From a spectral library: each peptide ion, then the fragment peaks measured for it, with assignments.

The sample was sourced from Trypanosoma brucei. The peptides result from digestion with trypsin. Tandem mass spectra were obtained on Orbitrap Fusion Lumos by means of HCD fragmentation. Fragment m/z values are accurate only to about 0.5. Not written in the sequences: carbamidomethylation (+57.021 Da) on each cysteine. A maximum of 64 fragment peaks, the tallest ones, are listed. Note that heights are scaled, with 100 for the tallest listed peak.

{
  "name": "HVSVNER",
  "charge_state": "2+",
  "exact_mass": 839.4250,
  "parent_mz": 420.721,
  "peaks": [[102.07, 2], [110.07, 100], [111.09, 6], [112.10, 3], [115.04, 2], [116.12, 2], [122.13, 3], [129.14, 5], [138.09, 7], [149.05, 2], [158.01, 7], [159.11, 4], [164.07, 15], [165.04, 2], [175.12, 23, "y1"], [187.10, 5], [192.11, 5], [209.17, 79, "a2"], [210.11, 10], [213.19, 2], [214.14, 2], [226.12, 3], [237.15, 25, "b2"], [238.15, 4], [244.11, 7], [245.06, 2], [268.03, 2], [269.17, 3], [276.17, 3], [287.14, 5, "y2-NH3"], [288.19, 2], [301.24, 3], [304.22, 4, "y2"], [306.17, 2, "b3-H2O"], [307.02, 3], [324.16, 4, "b3"], [325.03, 2], [343.06, 2], [349.08, 2], [355.05, 2], [357.20, 2], [366.26, 2], [372.09, 2], [375.11, 2], [376.14, 2], [383.12, 3], [384.14, 7], [385.23, 4], [401.18, 10, "y3-NH3"], [402.10, 5], [403.05, 5], [412.24, 2], [418.15, 2, "y3"], [430.25, 2], [517.31, 5, "y4"], [570.35, 2], [586.36, 3, "y5-H2O"], [587.31, 5, "y5-NH3"], [604.36, 82, "y5"], [605.36, 24, "y5 M+1"], [685.37, 4, "y6-H2O"], [686.43, 3], [703.46, 44, "y6"], [704.42, 17, "y6 M+1"]]
}
Reliability: 99%

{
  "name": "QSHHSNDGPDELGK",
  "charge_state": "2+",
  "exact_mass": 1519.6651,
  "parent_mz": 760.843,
  "peaks": [[129.18, 7, "y1-H2O"], [130.08, 10, "y1-NH3"], [147.06, 17, "y1"], [178.02, 10], [186.09, 11, "y2-H2O"], [204.14, 50, "y2"], [205.14, 7], [210.02, 35], [275.20, 8], [317.22, 38, "y3"], [318.16, 10], [335.17, 20, "b3-H2O"], [336.20, 14], [353.23, 15, "b3"], [428.25, 10, "y4-H2O"], [444.27, 9], [445.22, 12], [446.29, 24, "y4"], [472.25, 9, "b4-H2O"], [473.24, 12, "b4-NH3"], [512.32, 7], [529.62, 29], [530.35, 15], [538.41, 8, "b10++"], [560.19, 8, "b5-NH3"], [580.29, 7], [584.92, 25, "y11++"], [585.61, 10], [591.29, 11], [594.00, 28], [594.70, 11], [603.04, 17], [644.56, 9], [653.57, 26, "y12++"], [654.32, 9], [658.45, 13, "y6"], [659.41, 7, "y6 M+1"], [674.27, 7, "b6-NH3"], [679.97, 7], [697.40, 15], [698.27, 7], [715.44, 39, "y7"], [716.40, 20, "y7 M+1"], [734.28, 13], [743.20, 32], [743.97, 27], [752.20, 100, "parent-H2O++"], [753.02, 78], [788.35, 14, "b7-H2O"], [789.32, 21, "b7-NH3"], [790.37, 8, "b7-NH3 M+1"], [806.37, 8, "b7"], [944.48, 9, "y9"], [1031.52, 33, "y10"], [1032.52, 16, "y10 M+1"], [1058.48, 14, "b10-NH3"], [1059.43, 7, "b10-NH3 M+1"], [1168.62, 29, "y11"], [1169.63, 20, "y11 M+1"], [1170.55, 9], [1187.52, 14, "b11-NH3"], [1188.50, 11, "b11-NH3 M+1"], [1204.57, 9, "b11"], [1300.65, 10, "b12-NH3"]]
}
Reliability: 99%

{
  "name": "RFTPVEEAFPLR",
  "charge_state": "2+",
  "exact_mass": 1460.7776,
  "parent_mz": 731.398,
  "peaks": [[129.13, 17, "a1"], [130.03, 16], [136.13, 22], [147.08, 13], [157.09, 25, "y1-H2O"], [158.02, 14], [159.05, 28], [173.07, 13], [175.09, 78, "y1"], [185.13, 13], [244.17, 13], [245.12, 12], [259.11, 13], [262.14, 34], [271.11, 14], [288.14, 12, "y2"], [342.18, 12], [355.17, 11], [368.24, 46, "y3-NH3"], [369.32, 16, "y3-NH3 M+1"], [385.27, 21, "y3"], [386.21, 11], [441.27, 12], [471.33, 11], [487.21, 12], [556.26, 11], [560.31, 14], [603.44, 45, "y5"], [604.39, 19, "y5 M+1"], [653.65, 22, "y11++"], [685.37, 11], [687.33, 12], [697.42, 16], [701.02, 17], [702.64, 13], [704.44, 12], [709.75, 74], [713.45, 19, "b6-NH3"], [714.44, 44], [715.35, 31], [722.76, 88, "parent-H2O++"], [723.49, 100], [859.48, 30, "b7"], [860.42, 15, "b7 M+1"], [861.47, 13, "y7"], [905.58, 16], [930.50, 16, "b8"], [976.68, 16], [1049.70, 20], [1050.64, 13], [1057.65, 25, "y9"], [1058.64, 17, "y9 M+1"], [1077.52, 31, "b9"], [1078.59, 33], [1079.57, 12], [1107.57, 12], [1158.62, 16, "y10"], [1259.78, 17, "a11"], [1260.74, 13], [1287.77, 22, "b11"], [1288.70, 11], [1305.75, 28, "y11"], [1306.73, 25, "y11 M+1"], [1403.74, 11]]
}
Reliability: 99%

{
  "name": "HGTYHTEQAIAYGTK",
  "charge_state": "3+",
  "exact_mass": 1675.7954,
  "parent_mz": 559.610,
  "peaks": [[143.17, 18], [147.16, 49, "y1"], [157.15, 15], [158.10, 42], [159.12, 15], [171.18, 23], [175.18, 53], [185.22, 27], [186.16, 22], [195.17, 29, "b2"], [228.20, 16], [229.21, 19], [230.17, 16], [246.18, 73], [248.20, 24, "y2"], [260.22, 21], [262.19, 28], [276.26, 26], [284.52, 36], [285.24, 15], [287.23, 14, "y3-H2O"], [296.21, 20, "b3"], [298.76, 70, "b5++"], [300.17, 30], [305.25, 39, "y3"], [315.22, 20], [326.39, 28], [327.34, 21], [333.24, 19], [340.31, 61], [349.39, 37, "b6++"], [359.22, 16], [386.24, 16], [390.61, 17], [391.44, 16], [404.56, 20], [405.24, 14], [413.41, 43], [414.27, 23], [422.32, 16], [431.23, 29, "a4"], [441.26, 16, "b4-H2O"], [446.33, 15], [459.27, 59, "b4"], [460.28, 20, "b4 M+1"], [468.44, 61, "y4"], [469.34, 27], [477.94, 89, "b8++"], [504.47, 44, "b9-H2O++"], [505.45, 16], [513.49, 100, "b9++"], [514.39, 19], [539.30, 48, "y5"], [540.31, 16, "y5 M+1"], [541.35, 30, "y10++"], [542.31, 56], [543.35, 39], [548.10, 15], [596.38, 26, "b5 or b11-H2O++"], [652.41, 19, "y6"], [723.49, 26, "y7"], [735.42, 18], [834.53, 36], [835.53, 15]]
}
Reliability: 99%

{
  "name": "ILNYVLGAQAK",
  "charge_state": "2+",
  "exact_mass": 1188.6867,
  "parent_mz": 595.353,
  "peaks": [[110.17, 62], [120.15, 28], [129.16, 74, "y1-H2O"], [130.15, 41], [131.13, 32], [136.11, 43, "Imm-Y"], [147.20, 48, "y1"], [159.10, 37], [175.15, 24], [185.14, 21], [187.14, 41], [195.12, 23], [199.23, 88, "a2"], [200.18, 25], [215.21, 27], [225.13, 19], [227.18, 50, "b2"], [228.16, 31], [243.17, 37], [248.17, 30], [250.17, 27], [278.15, 27], [310.14, 24], [328.23, 24, "y3-H2O"], [329.17, 21], [341.24, 43, "b3"], [346.25, 25, "y3"], [357.13, 25], [374.62, 32], [377.21, 33], [391.17, 22], [395.31, 25], [403.25, 44], [411.19, 20], [417.24, 21, "y4"], [452.87, 28], [459.24, 21], [474.29, 62, "y5"], [475.22, 26, "y5 M+1"], [496.28, 42], [504.24, 20, "b4"], [513.29, 23], [531.23, 29], [532.15, 25], [549.31, 34], [556.03, 19], [558.32, 29], [559.33, 36], [567.26, 27], [573.67, 25], [577.27, 67], [578.32, 24], [586.45, 26], [587.39, 90, "y6"], [588.31, 23, "y6 M+1"], [611.50, 39], [686.48, 54, "y7"], [687.47, 23, "y7 M+1"], [748.40, 25], [805.45, 100], [849.52, 37, "y8"], [904.51, 41], [963.61, 58, "y9"], [964.59, 43, "y9 M+1"]]
}
Reliability: 99%

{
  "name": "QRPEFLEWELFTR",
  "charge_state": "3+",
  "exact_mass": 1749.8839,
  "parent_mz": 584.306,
  "peaks": [[159.15, 100, "Imm-W"], [160.11, 13], [169.21, 17], [170.14, 17], [175.19, 26, "y1"], [185.23, 12], [197.22, 19], [215.16, 9], [227.18, 10], [243.22, 10], [259.15, 13, "y2-NH3"], [268.17, 16, "b2-NH3"], [270.20, 10], [276.21, 21, "y2"], [285.24, 18, "b2"], [298.18, 13], [299.17, 14], [316.21, 15], [372.40, 15], [386.42, 13, "b6++"], [406.26, 12, "y3-NH3"], [417.97, 18], [423.32, 57, "y3"], [424.31, 17, "y3 M+1"], [478.99, 16], [511.32, 46, "b4"], [512.32, 16, "b4 M+1"], [521.37, 9], [536.38, 97, "y4"], [537.31, 32, "y4 M+1"], [538.28, 11], [543.96, 9, "b8++"], [566.32, 17], [567.29, 19], [597.46, 23], [630.42, 18, "a5"], [641.37, 10, "b5-NH3"], [647.40, 14, "y5-H2O"], [648.40, 9], [658.39, 77, "b5"], [659.38, 34, "b5 M+1"], [665.40, 83, "y5"], [666.38, 33, "y5 M+1"], [743.49, 28], [744.47, 11], [760.54, 24], [771.49, 43, "b6"], [772.45, 20, "b6 M+1"], [851.54, 74, "y6"], [852.51, 40, "y6 M+1"], [853.50, 12], [872.51, 27], [873.49, 12], [883.51, 10], [900.54, 85, "b7"], [901.52, 46, "b7 M+1"], [902.51, 14], [956.65, 22], [957.61, 9], [962.51, 14, "y7-H2O"], [963.55, 10, "y7-H2O M+1"], [980.52, 33, "y7"], [981.51, 18, "y7 M+1"], [1086.57, 13, "b8"]]
}
Reliability: 99%